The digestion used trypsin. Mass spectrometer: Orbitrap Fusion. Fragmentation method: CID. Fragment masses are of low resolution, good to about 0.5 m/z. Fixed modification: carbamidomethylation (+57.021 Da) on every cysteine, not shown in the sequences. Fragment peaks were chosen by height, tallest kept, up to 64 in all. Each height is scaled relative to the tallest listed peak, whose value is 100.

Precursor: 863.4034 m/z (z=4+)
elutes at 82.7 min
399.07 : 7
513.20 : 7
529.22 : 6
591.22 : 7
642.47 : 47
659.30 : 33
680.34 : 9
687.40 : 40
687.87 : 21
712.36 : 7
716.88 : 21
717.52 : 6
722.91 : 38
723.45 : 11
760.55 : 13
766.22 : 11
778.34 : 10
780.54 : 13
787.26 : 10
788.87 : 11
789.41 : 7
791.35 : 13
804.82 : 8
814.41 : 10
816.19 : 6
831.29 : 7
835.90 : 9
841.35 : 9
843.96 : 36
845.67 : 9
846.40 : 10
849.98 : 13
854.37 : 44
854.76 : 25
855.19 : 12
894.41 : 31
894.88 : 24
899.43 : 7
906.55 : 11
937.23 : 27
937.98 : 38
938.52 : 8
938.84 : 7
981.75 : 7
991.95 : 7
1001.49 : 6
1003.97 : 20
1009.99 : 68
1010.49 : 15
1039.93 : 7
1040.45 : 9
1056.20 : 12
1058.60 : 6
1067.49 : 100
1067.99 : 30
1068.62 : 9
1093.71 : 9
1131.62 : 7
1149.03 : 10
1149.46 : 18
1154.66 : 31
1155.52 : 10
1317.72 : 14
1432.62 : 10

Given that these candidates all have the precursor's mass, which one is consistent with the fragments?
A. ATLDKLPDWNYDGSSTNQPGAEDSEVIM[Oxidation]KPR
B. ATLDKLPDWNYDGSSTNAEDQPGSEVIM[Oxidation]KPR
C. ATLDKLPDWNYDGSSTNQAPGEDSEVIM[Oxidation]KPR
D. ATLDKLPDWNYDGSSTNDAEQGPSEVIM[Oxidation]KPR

Choice C, ATLDKLPDWNYDGSSTNQAPGEDSEVIM[Oxidation]KPR.

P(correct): 0.98
Ion assignments:
b(6)	642.47
b(11)++	659.30
y(12)++	687.40
y(20)+++	712.36
b(12)++	716.88
y(13)++	722.91
b(14)++	788.87
y(15)++	843.96
y(16)++	894.41
y(17)++	937.98
y(18)++	981.75
b(18)++	1003.97
y(19)++	1009.99
y(28)+++	1056.20
y(20)-H2O++	1058.60
y(20)++	1067.49
y(29)+++	1093.71
y(21)++	1149.46
b(10)	1154.66
b(10) M+1	1155.52
b(11)	1317.72
b(12)	1432.62